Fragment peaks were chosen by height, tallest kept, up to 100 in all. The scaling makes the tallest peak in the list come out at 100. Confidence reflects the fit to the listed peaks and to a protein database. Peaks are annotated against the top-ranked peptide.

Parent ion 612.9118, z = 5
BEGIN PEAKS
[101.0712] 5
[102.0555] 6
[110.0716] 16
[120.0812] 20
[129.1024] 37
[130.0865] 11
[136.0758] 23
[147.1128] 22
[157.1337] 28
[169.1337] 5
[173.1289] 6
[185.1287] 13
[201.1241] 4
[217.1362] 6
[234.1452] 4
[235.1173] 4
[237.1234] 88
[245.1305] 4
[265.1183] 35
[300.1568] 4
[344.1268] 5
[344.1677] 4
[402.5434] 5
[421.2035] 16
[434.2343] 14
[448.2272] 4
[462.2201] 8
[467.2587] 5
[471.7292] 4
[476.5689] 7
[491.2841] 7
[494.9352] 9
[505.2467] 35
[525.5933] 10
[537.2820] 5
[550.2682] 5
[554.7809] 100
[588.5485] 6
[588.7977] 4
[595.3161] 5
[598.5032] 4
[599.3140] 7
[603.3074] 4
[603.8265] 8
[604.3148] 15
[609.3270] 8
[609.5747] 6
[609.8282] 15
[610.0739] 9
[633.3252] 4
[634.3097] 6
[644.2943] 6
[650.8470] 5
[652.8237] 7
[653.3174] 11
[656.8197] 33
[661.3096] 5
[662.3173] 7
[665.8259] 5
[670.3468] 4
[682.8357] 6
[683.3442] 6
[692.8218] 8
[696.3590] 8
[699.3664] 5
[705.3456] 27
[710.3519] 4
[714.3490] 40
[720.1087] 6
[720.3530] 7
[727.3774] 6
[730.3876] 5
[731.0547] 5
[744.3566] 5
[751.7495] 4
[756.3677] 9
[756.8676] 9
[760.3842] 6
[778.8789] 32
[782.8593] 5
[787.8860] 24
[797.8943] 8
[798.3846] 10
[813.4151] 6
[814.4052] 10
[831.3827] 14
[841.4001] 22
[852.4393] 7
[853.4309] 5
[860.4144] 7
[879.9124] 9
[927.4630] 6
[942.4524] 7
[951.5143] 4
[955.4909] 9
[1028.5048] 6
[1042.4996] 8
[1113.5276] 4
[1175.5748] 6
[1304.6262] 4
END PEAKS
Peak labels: 147.1128 y1 +K, 550.2682 y5, 344.1677 y6 2+ +H, 744.3566 y7 +G, 841.4001 y8 +P, 421.2035 y8 2+, 942.4524 y9 +T, 471.7292 y9 2+, 756.3677 y14 2+, 185.1287 b2 +AL, 661.3096 b6, 760.3842 b7 +V, 462.2201 b8 2+ +Y, 662.3173 b12 2+, 129.1024 y1-H2O, 130.0865 y1-NH3, 653.3174 b12-H2O 2+, 157.1337 a2, 101.0712 imm(Q), 102.0555 imm(E), 110.0716 imm(H), 136.0758 imm(Y), 756.8676 y14 2+ isotope
Suggested sequence: ALSDHHVYLEGTLLKPNMVTPGHACTQK
Probability: 90%
PTMs: none | Precursor error: -3.1 ppm | Intensity explained: 24% | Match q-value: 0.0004 | Residues the ladder does not order: A1-L2, S3-H6, L9-T12, K15-V19, A24-Q27

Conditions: In terms of species, the sample is from Mus musculus. Recorded for this sample: strain: C57BL/10J; extract: SDS lysate, MED FASP LysC and trypsin digest. Protease: trypsin. Fragment spectra were generated by HCD and measured on Q Exactive HF.